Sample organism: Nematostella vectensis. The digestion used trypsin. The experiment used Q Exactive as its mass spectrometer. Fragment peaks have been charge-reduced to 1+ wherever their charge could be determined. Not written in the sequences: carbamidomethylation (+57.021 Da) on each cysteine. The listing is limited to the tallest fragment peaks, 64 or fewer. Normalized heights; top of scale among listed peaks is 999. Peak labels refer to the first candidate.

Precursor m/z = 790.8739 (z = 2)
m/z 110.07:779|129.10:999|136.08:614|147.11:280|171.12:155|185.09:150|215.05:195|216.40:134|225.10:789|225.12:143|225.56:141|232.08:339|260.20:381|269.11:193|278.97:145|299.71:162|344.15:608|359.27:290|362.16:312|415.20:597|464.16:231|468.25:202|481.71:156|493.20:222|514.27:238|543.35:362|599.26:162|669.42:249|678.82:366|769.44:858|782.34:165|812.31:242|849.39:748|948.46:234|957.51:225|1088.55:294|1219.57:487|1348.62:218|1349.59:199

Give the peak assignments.
y1 +K (147.11), y2 +L (260.20), y3 +V (359.27), y5 +PS (543.35), y7 +PE (769.44), y9 +GM (957.51), y10 +M (1088.55), y12(2+) +HM (678.82), b2 +SH (225.10), b3 +H (362.16), b4 +M (493.20), b7 +MGM (812.31), y1-H2O (129.10), b3-H2O (344.15), internal-PS (185.09), internal-HM (269.11), imm. H (110.07)

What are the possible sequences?
SHHMMGMPEPSVLK [secure]

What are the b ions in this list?
b2, b3, b4 and b7.

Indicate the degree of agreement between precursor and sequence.
Theoretical m/z 790.8727; mass error +1.5 ppm.

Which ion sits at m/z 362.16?
m/z 362.16 represents b3, namely the first 3 residues (SHH), charge 1+.